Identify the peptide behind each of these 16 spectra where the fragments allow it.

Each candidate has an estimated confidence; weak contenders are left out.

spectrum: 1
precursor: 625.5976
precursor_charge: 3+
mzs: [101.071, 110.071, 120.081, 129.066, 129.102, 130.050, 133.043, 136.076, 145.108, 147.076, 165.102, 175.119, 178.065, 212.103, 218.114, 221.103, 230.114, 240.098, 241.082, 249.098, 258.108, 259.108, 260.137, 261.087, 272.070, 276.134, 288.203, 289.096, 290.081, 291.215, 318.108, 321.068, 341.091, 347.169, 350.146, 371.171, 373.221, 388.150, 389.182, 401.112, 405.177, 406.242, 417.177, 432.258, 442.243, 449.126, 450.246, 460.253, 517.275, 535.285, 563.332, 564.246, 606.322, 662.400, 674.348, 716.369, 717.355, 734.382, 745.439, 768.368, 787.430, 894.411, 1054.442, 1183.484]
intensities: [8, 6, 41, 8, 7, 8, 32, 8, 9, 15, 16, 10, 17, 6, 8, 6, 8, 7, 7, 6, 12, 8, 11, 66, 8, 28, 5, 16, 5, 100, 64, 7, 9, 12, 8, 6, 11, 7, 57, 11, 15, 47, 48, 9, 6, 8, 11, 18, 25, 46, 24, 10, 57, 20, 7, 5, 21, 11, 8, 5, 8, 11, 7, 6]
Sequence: unknown

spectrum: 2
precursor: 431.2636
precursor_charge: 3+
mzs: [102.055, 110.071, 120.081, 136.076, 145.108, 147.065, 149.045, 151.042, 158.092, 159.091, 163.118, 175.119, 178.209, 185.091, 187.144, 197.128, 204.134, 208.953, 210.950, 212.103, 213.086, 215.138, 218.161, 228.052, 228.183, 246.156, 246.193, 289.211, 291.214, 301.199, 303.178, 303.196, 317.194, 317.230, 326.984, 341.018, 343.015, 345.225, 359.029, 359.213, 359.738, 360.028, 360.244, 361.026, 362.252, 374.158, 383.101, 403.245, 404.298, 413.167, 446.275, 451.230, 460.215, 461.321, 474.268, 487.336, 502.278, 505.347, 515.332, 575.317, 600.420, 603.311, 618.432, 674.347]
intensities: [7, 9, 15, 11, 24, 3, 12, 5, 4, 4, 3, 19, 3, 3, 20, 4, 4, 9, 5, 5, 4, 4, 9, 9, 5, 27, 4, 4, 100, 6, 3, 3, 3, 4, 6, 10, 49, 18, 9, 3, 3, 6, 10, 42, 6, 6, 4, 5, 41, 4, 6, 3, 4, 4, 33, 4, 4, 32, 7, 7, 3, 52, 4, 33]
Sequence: (+144.10)-TVEEALTIK(+144.10) (confident)
Monoisotopic mass: 1290.7639 Da
Peaks accounted for: {"102.06": "Imm-E", "145.11": "cleaved tag", "187.14": "LT-CO internal", "197.13": "LT-H2O internal", "215.14": "LT internal", "218.16": "a1", "246.16": "b1", "291.21": "y1", "317.23": "a2", "345.23": "b2", "404.30": "y2", "446.28": "a3", "474.27": "b3", "487.34": "y3-H2O", "505.35": "y3", "575.32": "a4", "600.42": "y4-H2O", "603.31": "b4", "618.43": "y4", "674.35": "b5"}

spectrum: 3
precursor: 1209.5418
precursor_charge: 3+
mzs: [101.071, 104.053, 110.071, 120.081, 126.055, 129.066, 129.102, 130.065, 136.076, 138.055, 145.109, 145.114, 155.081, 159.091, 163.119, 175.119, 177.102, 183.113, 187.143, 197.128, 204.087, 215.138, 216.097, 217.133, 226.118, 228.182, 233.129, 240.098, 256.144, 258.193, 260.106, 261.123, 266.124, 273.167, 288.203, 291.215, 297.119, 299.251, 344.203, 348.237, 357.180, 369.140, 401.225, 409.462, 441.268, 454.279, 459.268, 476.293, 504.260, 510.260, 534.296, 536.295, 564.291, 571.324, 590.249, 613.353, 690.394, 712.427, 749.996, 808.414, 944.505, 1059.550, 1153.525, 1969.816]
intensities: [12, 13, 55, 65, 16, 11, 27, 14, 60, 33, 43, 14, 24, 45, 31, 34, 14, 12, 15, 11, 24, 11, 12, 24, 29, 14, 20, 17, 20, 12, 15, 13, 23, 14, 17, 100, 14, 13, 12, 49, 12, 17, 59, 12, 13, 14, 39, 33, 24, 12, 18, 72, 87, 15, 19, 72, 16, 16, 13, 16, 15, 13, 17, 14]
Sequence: none found

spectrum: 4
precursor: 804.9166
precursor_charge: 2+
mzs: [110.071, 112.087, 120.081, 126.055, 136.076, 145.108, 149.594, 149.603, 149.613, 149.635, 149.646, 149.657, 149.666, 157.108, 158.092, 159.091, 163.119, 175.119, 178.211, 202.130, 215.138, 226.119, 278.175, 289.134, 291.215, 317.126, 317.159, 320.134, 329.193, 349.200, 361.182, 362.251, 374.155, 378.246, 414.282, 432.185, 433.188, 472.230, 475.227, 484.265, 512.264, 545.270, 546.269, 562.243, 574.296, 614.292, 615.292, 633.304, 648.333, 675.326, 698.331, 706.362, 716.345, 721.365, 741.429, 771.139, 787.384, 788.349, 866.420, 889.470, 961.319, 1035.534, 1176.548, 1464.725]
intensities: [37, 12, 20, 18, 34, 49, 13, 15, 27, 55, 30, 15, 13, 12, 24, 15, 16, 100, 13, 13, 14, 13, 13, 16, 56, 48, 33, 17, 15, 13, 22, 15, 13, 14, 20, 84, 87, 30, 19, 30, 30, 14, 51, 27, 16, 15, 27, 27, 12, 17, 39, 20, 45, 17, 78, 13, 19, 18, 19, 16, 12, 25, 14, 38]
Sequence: (+144.10)-GDTGVFLQYTHAR (leaning)
Peaks accounted for: {"110.07": "Imm-H", "112.09": "Imm-R-NH3", "120.08": "Imm-F", "136.08": "Imm-Y", "145.11": "cleaved tag", "157.11": "y1-H2O", "158.09": "y1-NH3", "175.12": "y1", "202.13": "b1", "317.16": "b2", "475.23": "b4", "484.27": "y4", "574.30": "b5", "721.37": "b6", "1035.53": "y8"}

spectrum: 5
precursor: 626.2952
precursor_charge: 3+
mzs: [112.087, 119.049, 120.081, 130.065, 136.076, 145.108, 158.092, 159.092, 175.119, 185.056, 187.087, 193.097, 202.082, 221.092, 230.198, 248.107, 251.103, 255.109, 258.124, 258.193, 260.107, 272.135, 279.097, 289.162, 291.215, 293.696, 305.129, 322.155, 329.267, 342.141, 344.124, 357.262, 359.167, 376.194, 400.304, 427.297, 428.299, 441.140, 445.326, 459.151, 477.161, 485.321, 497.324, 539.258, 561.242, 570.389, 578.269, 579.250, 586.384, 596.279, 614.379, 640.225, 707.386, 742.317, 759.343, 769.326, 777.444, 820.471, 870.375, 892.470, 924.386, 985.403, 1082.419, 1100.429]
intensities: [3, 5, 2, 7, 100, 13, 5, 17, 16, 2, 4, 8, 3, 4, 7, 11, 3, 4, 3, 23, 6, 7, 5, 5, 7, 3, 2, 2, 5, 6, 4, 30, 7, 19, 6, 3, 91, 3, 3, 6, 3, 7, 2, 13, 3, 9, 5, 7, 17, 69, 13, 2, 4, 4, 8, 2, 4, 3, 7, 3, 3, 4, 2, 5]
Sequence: no reliable match

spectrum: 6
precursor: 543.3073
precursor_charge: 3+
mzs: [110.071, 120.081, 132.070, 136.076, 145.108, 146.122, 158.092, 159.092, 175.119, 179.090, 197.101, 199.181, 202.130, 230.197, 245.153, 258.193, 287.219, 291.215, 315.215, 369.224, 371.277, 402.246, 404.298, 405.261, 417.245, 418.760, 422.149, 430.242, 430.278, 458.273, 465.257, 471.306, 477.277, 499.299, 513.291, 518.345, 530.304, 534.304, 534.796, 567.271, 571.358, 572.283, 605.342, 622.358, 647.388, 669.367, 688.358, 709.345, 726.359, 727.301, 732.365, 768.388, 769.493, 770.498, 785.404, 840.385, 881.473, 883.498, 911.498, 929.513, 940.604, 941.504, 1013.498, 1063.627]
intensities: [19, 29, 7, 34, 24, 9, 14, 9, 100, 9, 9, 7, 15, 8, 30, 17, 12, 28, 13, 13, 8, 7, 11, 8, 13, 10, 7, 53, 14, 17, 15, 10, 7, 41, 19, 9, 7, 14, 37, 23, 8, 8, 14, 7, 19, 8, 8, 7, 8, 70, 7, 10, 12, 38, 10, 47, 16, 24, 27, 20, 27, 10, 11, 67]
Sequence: (+144.10)-LIPSGAGREWLER (leaning)
Peaks accounted for: {"145.11": "cleaved tag", "158.09": "y1-NH3", "159.09": "Imm-W", "175.12": "y1", "230.20": "a1", "258.19": "b1", "371.28": "b2", "417.25": "y3", "513.29": "b9^2+", "572.28": "y10-NH3^2+", "732.37": "y5"}

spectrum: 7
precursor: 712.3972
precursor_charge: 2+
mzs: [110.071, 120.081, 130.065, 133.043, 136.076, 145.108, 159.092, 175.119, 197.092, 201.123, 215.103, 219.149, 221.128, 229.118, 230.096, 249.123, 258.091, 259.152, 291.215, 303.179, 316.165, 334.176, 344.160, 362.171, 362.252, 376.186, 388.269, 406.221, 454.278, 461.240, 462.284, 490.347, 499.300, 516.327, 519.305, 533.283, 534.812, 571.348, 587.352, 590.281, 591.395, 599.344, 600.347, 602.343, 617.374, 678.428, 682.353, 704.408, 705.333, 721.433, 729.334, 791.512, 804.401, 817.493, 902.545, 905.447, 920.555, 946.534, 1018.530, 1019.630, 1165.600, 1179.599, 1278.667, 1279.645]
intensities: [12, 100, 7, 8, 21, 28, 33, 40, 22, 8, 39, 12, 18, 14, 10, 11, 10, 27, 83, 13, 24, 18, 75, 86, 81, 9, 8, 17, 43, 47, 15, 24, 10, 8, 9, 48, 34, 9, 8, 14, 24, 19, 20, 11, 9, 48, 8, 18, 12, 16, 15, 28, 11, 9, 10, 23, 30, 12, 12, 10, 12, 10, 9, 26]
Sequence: no peptide assigned

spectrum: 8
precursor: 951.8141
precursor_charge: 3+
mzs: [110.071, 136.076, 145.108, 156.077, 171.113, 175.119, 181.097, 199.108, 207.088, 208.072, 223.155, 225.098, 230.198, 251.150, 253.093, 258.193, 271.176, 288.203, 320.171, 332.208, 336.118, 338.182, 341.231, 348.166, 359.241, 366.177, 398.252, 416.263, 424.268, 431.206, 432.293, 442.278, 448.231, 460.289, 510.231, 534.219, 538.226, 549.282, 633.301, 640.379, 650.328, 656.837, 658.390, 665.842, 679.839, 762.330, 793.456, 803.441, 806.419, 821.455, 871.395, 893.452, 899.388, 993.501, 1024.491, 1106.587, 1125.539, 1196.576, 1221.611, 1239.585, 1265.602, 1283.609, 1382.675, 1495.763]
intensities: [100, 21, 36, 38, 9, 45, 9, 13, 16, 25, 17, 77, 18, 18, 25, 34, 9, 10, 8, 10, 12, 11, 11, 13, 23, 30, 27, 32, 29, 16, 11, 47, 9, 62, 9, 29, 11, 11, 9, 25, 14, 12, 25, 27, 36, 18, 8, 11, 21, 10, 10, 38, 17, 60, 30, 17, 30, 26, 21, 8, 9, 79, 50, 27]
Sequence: no reliable match

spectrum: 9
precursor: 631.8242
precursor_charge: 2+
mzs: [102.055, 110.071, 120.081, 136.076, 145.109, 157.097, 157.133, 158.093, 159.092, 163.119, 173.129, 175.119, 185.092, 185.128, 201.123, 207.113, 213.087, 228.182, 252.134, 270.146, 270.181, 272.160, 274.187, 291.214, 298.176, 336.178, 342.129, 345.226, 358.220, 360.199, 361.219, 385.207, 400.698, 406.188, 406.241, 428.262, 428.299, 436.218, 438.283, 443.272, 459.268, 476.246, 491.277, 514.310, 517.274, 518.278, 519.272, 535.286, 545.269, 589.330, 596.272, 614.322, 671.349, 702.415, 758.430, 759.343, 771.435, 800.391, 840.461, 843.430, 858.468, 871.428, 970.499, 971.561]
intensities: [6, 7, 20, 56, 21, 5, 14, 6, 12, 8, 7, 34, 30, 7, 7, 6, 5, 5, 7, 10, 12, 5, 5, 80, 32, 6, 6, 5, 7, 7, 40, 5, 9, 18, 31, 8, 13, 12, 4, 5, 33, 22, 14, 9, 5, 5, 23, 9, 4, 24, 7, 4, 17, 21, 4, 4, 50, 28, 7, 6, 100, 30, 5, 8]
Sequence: unknown

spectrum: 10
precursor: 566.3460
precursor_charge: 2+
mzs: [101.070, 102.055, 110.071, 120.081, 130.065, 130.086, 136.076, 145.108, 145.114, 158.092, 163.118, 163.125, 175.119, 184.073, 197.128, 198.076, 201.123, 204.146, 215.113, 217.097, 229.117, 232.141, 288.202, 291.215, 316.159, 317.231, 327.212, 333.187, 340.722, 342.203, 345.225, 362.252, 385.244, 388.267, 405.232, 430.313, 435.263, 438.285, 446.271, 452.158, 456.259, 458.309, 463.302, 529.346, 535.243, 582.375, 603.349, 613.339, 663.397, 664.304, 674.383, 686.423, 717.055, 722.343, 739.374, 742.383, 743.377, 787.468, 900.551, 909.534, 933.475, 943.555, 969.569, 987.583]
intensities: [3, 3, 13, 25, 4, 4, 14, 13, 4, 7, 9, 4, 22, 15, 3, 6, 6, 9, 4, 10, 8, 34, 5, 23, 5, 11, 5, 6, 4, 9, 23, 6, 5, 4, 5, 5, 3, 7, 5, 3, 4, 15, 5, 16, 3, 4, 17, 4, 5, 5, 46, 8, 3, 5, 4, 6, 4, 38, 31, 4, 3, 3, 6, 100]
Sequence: (+144.10)-SLIADVITR (leaning)
Peaks accounted for: {"145.11": "cleaved tag", "158.09": "y1-NH3", "175.12": "y1", "204.15": "a1", "232.14": "b1", "317.23": "a2", "327.21": "b2-H2O", "345.23": "b2", "430.31": "a3", "458.31": "b3", "529.35": "b4", "603.35": "y5", "674.38": "y6", "787.47": "y7", "900.55": "y8"}

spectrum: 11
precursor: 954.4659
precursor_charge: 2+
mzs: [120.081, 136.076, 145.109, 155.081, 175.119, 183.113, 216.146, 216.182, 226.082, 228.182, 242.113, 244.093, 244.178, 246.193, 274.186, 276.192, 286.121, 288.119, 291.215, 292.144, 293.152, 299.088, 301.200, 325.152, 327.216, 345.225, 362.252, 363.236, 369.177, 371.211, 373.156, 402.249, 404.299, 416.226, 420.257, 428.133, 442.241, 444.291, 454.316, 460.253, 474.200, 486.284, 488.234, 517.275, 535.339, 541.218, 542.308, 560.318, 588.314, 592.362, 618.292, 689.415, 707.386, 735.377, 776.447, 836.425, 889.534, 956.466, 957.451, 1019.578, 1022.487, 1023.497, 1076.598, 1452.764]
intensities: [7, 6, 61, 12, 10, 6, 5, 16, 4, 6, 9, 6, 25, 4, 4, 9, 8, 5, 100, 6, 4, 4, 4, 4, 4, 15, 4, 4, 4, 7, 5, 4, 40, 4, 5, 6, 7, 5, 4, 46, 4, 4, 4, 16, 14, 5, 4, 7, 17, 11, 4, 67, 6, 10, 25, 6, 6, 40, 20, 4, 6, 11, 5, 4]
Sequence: not identified

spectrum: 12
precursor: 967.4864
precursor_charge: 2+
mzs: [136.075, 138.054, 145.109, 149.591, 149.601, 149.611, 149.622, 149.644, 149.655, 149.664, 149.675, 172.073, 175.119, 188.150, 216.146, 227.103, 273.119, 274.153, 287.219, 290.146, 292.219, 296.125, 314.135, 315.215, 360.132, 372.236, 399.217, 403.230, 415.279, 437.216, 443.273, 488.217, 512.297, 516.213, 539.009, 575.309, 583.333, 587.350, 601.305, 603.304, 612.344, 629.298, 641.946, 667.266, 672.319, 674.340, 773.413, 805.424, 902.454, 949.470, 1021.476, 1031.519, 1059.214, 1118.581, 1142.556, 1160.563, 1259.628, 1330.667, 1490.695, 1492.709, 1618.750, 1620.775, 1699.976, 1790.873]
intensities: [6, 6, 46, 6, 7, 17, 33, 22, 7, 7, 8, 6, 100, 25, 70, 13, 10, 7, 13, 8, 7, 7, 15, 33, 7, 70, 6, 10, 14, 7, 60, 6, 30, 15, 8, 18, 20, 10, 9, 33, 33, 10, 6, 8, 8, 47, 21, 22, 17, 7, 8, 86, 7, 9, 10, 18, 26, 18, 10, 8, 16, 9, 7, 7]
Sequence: none found

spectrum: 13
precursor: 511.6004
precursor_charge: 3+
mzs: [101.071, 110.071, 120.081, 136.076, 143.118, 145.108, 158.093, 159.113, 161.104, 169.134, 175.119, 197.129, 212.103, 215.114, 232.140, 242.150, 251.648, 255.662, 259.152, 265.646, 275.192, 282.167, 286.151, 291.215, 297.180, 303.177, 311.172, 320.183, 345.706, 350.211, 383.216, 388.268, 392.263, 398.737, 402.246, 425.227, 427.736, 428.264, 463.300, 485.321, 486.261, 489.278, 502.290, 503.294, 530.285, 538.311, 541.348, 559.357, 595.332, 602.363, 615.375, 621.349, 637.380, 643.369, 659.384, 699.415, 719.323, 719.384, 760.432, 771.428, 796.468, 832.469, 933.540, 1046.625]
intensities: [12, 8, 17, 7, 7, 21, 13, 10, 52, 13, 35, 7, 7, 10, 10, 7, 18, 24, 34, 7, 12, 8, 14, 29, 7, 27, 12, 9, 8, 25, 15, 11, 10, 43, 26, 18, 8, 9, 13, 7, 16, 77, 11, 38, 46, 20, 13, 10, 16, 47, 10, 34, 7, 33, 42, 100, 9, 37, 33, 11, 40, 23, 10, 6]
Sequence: unknown

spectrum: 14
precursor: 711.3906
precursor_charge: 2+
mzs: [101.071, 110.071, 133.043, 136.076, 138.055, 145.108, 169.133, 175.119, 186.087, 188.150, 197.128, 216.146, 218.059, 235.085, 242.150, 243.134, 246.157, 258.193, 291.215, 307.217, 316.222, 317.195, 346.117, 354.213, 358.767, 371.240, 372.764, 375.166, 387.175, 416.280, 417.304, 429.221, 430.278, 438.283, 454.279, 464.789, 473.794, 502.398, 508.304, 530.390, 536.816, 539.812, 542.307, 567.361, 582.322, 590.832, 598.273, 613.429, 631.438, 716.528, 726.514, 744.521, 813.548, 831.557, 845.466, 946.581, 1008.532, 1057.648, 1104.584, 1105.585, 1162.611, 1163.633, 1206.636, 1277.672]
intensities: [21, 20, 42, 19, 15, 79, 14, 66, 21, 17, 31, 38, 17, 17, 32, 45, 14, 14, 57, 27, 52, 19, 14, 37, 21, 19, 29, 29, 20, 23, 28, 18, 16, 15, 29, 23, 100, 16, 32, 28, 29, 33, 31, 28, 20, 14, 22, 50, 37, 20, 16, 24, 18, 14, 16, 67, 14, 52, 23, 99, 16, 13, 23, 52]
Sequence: no peptide assigned

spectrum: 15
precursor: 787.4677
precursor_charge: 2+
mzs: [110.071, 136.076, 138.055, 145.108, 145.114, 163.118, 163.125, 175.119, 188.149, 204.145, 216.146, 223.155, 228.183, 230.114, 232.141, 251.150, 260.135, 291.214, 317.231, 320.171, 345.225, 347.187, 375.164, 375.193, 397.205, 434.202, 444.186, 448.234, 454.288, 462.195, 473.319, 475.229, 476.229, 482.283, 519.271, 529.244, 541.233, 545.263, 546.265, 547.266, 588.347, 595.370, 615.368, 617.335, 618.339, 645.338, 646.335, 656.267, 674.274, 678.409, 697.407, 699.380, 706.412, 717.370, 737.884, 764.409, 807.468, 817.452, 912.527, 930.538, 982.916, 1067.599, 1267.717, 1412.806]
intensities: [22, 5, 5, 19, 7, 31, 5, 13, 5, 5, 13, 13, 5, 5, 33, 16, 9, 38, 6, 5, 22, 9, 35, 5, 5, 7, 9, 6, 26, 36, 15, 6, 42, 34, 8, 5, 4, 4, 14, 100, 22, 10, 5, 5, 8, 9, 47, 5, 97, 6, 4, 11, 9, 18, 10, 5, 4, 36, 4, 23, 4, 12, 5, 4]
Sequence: no peptide assigned

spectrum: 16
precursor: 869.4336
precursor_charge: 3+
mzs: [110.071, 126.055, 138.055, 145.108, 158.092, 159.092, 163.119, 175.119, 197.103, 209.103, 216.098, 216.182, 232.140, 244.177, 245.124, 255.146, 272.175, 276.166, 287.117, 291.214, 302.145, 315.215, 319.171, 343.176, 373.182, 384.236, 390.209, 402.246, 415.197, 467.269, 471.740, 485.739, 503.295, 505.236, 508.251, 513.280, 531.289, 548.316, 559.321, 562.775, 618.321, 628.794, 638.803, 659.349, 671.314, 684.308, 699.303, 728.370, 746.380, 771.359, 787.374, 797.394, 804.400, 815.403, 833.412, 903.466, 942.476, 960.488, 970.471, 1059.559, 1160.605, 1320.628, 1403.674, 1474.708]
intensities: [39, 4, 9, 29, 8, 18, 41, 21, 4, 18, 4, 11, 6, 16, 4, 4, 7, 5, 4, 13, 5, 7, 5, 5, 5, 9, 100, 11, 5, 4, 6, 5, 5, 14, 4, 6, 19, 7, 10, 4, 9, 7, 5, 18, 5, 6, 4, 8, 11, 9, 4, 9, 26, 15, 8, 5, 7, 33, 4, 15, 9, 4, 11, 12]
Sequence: unassigned

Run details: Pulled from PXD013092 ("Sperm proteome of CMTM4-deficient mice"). Taxonomy: Mus musculus. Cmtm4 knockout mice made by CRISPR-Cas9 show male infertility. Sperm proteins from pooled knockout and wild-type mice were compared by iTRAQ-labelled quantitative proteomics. Sample details: material: sperm; itraq mix: Cmtm4 knockout and wild type. Protease used: trypsin. MS used: Q Exactive.